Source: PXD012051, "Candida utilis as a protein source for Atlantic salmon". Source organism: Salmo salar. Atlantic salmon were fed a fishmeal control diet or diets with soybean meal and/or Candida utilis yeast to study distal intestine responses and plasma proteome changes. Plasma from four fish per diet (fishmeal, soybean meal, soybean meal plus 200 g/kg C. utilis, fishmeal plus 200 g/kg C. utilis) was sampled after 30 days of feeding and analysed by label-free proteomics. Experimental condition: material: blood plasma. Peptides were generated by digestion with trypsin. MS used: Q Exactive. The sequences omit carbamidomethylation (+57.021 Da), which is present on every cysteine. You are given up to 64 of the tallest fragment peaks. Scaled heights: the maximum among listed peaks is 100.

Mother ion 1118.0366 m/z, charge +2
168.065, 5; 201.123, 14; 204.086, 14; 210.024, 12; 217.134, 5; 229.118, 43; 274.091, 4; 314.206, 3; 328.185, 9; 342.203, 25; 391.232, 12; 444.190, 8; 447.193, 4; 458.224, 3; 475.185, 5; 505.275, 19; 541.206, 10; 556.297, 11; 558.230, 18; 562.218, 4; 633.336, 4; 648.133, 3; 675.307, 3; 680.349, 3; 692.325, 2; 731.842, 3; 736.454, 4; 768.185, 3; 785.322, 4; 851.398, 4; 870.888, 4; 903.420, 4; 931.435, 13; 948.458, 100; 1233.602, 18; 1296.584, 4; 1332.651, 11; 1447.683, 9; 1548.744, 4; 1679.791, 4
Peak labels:
948.458  y8
229.118  b2
342.203  b3
505.275  y4
558.230  int PSMQN
1233.602  y11
201.123  a2
931.435  y8-NH3
391.232  y3
556.297  b5
1332.651  y12
328.185  int IVD
1447.683  y13
444.190  int PSMQ
633.336  y5
447.193  int VDMT
1548.744  y14
851.398  y7
1679.791  y15
903.420  b8
314.206  a3
Candidate: VEIVDMTDVN[+0.9840]GIPSMQNPFK (confidence 95%)
Mods: deamidation on N10
Theoretical neutral mass: 2234.0599 Da
Error: -0.6 ppm
Share of listed intensity explained: 78%
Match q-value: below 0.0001
From protein: Complement C5 isoform X1 (c5, A0A1S3PRG9)
Residues: 170-189
Neutral mass: 2234.059 Da
Stretches of unproven order: V1-E2, V4-D5, N10-I12, S14-M15, P18-K20